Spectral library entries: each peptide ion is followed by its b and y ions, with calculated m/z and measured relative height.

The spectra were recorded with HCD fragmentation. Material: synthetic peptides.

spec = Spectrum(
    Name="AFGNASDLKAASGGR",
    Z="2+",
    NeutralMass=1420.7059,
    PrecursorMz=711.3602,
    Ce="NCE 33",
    MZ=np.array([175.119,219.113,232.140,276.134,289.162,323.685,376.194,380.227,390.177,447.231,461.214,481.257,516.775,518.268,548.246,573.797,602.307,646.363,663.273,675.842,759.447,776.357,874.474,904.452,961.506,975.489,1032.543,1046.526,1146.586,1203.608,1350.676]),
    ab=np.array([80,350,29,147,115,24,267,56,201,414,192,136,223,964,21,247,1000,575,83,446,521,34,415,30,870,59,380,39,124,437,20]),
    ion=["y1","b2","y2","b3","y3","y7^2","y4","y8^2","b4","y5","b5","y10^2","y11^2","y6","b6","y12^2","y13^2","y7","b7","y14^2","y8","b8","y9","b9","y10","b10","y11","b11","y12","y13","y14"]
)

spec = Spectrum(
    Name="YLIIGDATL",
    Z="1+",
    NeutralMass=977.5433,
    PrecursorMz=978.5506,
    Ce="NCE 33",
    MZ=np.array([233.150,277.155,304.187,390.239,476.235,503.323,589.319,675.371,702.403,746.408]),
    ab=np.array([68,1000,9,347,11,22,38,16,9,12]),
    ion=["y2","b2","y3","b3","y5","b4","y6","b6","y7","b7"]
)

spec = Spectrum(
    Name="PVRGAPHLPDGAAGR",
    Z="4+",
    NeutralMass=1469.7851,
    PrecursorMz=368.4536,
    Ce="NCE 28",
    MZ=np.array([152.092,175.119,187.611,197.128,216.122,232.140,239.138,241.148,276.833,289.674,303.178,322.162,347.526,353.230,358.204,366.533,374.215,410.251,414.746,431.236,463.272,481.288,520.785,546.263,549.296,578.341,584.815,643.316,715.400,828.484]),
    ab=np.array([57,165,30,21,8,384,32,36,7,148,882,292,73,12,1000,42,109,7,388,349,19,147,111,281,313,112,56,181,238,218]),
    ion=["y3^2","y1","y4^2","b2","y5^2","y2","b7^3","b5^2","b8^3","b6^2","y3","y7^2","b10^3","b3","b7^2","b11^3","y4","b4","b8^2","y5","b9^2","b5","b10^2","y6","b11^2","b6","b12^2","y7","b7","b8"]
)

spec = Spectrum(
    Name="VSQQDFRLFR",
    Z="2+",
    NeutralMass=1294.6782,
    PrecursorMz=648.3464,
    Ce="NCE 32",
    MZ=np.array([175.119,187.108,315.166,322.187,369.724,427.238,431.214,435.271,443.225,487.756,491.267,555.296,558.252,561.291,591.373,598.812,705.320,738.441,853.468,861.421,974.505,981.526,1109.585,1121.574,1196.617]),
    ab=np.array([483,76,29,95,1000,44,6,141,29,10,41,104,87,6,16,260,5,152,26,49,44,18,7,132,7]),
    ion=["y1","b2","b3","y2","y5^2","y6^2","b7^2","y3","b4","b8^2","y7^2","y8^2","b5","b9^2","y4","y9^2","b6","y5","y6","b7","b8","y7","y8","b9","y9"]
)

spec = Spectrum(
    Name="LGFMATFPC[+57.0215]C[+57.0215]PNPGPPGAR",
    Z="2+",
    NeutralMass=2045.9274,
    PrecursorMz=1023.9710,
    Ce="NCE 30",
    MZ=np.array([175.119,318.181,400.230,497.283,640.287,651.357,713.821,862.453,1022.484,1182.514,1279.567,1426.635,1527.683,1598.720]),
    ab=np.array([27,169,24,133,100,260,23,183,48,60,1000,152,117,45]),
    ion=["y1","b3","y4","y5","y12^2","y7","y13^2","y9","y10","y11","y12","y13","y14","y15"]
)

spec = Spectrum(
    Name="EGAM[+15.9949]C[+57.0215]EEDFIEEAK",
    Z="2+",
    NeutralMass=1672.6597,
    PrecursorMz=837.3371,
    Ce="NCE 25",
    MZ=np.array([147.113,218.150,258.108,347.193,405.144,476.235,589.319,635.269,708.786,736.388,744.305,851.415,980.457,1085.355,1109.500,1269.530]),
    ab=np.array([207,617,158,540,147,868,501,205,609,277,192,696,751,96,763,1000]),
    ion=["y1","y2","b3","y3","b4","y4","y5","y10^2","y11^2","y6","y12^2","y7","y8","b9","y9","y10"]
)

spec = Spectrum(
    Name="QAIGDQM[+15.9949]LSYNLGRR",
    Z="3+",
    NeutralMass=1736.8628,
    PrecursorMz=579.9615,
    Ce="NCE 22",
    MZ=np.array([200.103,313.187,389.720,433.236,485.235,489.778,563.295,627.325,684.838,713.349,769.891,805.409]),
    ab=np.array([76,39,7,30,7,30,70,180,167,1000,327,49]),
    ion=["b2","b3","y6^2","y7^2","b5","y8^2","y9^2","y10^2","y11^2","y12^2","y13^2","y14^2"]
)

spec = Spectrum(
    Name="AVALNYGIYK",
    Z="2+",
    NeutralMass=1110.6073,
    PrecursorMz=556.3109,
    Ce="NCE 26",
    MZ=np.array([147.113,171.113,242.150,310.176,355.234,379.198,423.260,435.740,469.277,471.258,480.282,520.792,632.340,643.345,689.362,757.388,802.446,870.472,941.509,965.509,1040.578]),
    ab=np.array([38,651,338,115,34,9,26,35,11,78,98,33,32,122,5,414,3,302,1000,2,13]),
    ion=["y1","b2","b3","y2","b4","y6^2","y3","y7^2","b5","y8^2","y4","y9^2","b6","y5","b7","y6","b8","y7","y8","b9","y9"]
)

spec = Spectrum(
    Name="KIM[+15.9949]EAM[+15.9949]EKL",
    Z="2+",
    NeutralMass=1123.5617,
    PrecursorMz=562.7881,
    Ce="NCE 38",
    MZ=np.array([132.102,242.186,260.197,295.154,368.672,368.681,389.239,518.264,536.275,589.301,607.312,736.337,736.355,865.379,883.390,996.474]),
    ab=np.array([152,312,1000,149,50,50,297,400,238,667,361,494,494,404,454,155]),
    ion=["y1","b2","y2","b5^2","b6^2","y6^2","y3","b4","y4","b5","y5","b6","y6","b7","y7","y8"]
)

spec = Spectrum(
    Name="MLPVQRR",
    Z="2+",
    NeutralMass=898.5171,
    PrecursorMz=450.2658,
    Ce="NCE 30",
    MZ=np.array([175.119,245.132,328.204,331.220,342.185,384.746,459.279,558.347,655.400,725.413,768.484]),
    ab=np.array([221,105,1000,7,5,139,23,28,359,55,20]),
    ion=["y1","b2","y5^2","y2","b3","y6^2","y3","y4","y5","b6","y6"]
)

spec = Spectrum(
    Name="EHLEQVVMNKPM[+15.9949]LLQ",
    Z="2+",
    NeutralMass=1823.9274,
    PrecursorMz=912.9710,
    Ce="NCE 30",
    MZ=np.array([147.076,260.160,267.109,373.245,380.193,509.235,617.333,637.294,653.335,726.852,736.362,745.428,783.394,835.431,839.936,848.450,859.471,966.471,990.511,1080.514,1089.579,1188.648,1208.609,1316.707,1445.749,1558.833]),
    ab=np.array([154,101,1000,25,794,373,507,418,31,43,617,129,88,406,173,67,155,157,312,87,383,138,70,94,164,85]),
    ion=["y1","y2","b2","y3","b3","b4","y5","b5","b11^2","b12^2","b6","y6","b13^2","b7","b14^2","y14^2","y7","b8","y8","b9","y9","y10","b10","y11","y12","y13"]
)

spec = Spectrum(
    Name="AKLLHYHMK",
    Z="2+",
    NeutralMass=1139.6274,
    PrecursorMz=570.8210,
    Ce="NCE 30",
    MZ=np.array([147.113,200.139,278.153,313.223,358.171,415.212,426.307,432.248,471.255,535.302,563.366,578.276,715.334,828.419,863.489,941.503,994.529]),
    ab=np.array([661,518,309,233,168,280,92,57,193,229,185,492,626,780,295,1000,97]),
    ion=["y1","b2","y2","b3","y5^2","y3","b4","b7^2","y7^2","y8^2","b5","y4","y5","y6","b7","y7","b8"]
)

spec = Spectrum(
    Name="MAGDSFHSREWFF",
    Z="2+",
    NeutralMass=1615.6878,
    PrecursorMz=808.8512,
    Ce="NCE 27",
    MZ=np.array([166.086,203.085,313.155,375.133,462.165,495.217,499.234,504.738,559.738,578.272,609.234,621.788,652.777,679.302,707.812,726.312,743.331,746.293,784.378,833.325,871.410,989.426,1008.469,1118.468,1155.537,1242.569,1304.548,1414.617,1485.655]),
    ab=np.array([58,91,174,95,23,22,23,25,161,21,21,156,721,56,281,1000,233,155,64,47,295,59,396,129,107,112,127,98,22]),
    ion=["y1","b2","y2","b4","b5","b9^2","y3","y7^2","b10^2","y8^2","b6","y9^2","b11^2","y10^2","y11^2","b12^2","y12^2","b7","y5","b8","y6","b9","y7","b10","y8","y9","b11","y11","y12"]
)

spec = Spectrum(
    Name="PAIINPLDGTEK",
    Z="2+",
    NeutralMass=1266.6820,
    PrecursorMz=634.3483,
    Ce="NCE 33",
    MZ=np.array([147.113,169.097,276.155,282.181,377.203,380.198,395.265,434.225,509.308,549.251,662.336,759.388,873.431,986.515,1099.599,1170.636]),
    ab=np.array([146,1000,25,669,23,25,118,268,90,131,55,735,568,464,196,172]),
    ion=["y1","b2","y2","b3","y3","y7^2","b4","y4","b5","y5","y6","y7","y8","y9","y10","y11"]
)